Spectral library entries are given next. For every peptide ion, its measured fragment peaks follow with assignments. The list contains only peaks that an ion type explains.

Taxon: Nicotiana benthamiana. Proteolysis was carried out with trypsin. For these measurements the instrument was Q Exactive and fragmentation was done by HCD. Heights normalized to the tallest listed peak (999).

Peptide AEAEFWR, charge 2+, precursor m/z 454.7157
159.091	191	imm W
173.092	587	a(2)
175.119	604	y(1)
201.086	384	b(2)
508.268	316	y(3)
637.309	224	y(4)
708.345	999	y(5)
ID confidence: 95%

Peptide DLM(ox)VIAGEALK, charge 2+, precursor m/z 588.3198
201.123	948	a(2)
229.117	432	b(2)
260.194	208	y(2)
376.153	999	b(3)
442.268	171	y(4)-H2O
475.222	256	b(4)
517.301	396	y(5)
701.419	917	y(7)
800.485	724	y(8)
947.504	254	y(9)
ID confidence: 99%